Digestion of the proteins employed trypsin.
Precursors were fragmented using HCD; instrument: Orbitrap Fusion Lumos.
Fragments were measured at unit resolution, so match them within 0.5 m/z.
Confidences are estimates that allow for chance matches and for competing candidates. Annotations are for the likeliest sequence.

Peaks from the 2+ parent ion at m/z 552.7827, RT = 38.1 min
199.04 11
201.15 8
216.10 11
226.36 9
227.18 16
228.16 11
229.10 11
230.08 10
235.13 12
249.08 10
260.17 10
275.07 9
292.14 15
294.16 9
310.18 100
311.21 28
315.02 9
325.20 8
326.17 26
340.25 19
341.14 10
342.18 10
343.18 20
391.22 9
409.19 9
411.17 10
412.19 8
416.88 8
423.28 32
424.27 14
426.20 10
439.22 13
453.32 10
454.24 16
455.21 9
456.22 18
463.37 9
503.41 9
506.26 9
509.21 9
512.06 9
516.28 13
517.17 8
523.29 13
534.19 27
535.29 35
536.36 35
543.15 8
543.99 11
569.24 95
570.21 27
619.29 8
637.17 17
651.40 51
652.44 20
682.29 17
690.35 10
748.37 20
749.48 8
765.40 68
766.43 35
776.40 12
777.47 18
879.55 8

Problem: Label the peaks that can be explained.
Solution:
199.04	a2
227.18	b2
292.14	y2-H2O
310.18	y2
326.17	y5(2+)
340.25	b3
423.28	y3
454.24	b4
536.36	y4
543.99	precursor-H2O(2+)
569.24	b5
570.21	b5 M+1
651.40	y5
652.44	y5 M+1
682.29	b6
748.37	y6-NH3
749.48	y6-NH3 M+1
765.40	y6
766.43	y6 M+1

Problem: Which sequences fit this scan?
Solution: (-17.03)-QDLNDLIYK
How sure: almost certain

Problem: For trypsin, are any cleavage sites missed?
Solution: The peptide contains none.

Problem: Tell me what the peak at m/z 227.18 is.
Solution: The ion at m/z 227.18 is b2, corresponding to the first 2 residues (QD), charge 1+.